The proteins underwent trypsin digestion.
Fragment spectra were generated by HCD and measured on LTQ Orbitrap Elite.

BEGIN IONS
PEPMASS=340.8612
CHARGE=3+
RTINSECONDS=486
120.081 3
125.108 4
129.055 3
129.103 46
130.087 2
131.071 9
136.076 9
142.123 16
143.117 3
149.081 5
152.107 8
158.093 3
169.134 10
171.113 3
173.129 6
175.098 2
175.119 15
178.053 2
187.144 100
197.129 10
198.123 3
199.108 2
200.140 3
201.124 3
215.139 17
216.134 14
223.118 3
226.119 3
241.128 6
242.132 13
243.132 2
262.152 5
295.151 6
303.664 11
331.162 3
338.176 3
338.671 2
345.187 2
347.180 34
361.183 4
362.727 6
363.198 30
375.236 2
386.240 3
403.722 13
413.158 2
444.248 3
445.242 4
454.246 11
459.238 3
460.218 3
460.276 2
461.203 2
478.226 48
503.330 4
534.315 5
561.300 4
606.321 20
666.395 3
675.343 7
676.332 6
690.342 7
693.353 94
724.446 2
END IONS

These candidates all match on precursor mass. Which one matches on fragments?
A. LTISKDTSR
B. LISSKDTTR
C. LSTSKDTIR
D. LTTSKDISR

A, which is LTISKDTSR. Matched fragment ions of the b and y series: 11 for A, 2 for B, 3 for C and 6 for D.

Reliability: secure
Annotated peaks: y1-NH3 (158.093), internal IS-CO (173.129), y1 (175.119), a2 (187.144), b2-H2O (197.129), internal SK-H2O (198.123), internal IS (201.124), b2 (215.139), internal SK (216.134), y2 (262.152), y5-NH3++ (295.151), y5++ (303.664), internal SKD (331.162), y6-H2O++ (338.176), y3-H2O (345.187), y6++ (347.180), y3 (363.198), y7++ (403.722), internal ISKD (444.248), y8-H2O++ (445.242), y8++ (454.246), y4-H2O (460.218), y4-NH3 (461.203), y4 (478.226), y5 (606.321), y6-H2O (675.343), y6-NH3 (676.332), y6 (693.353)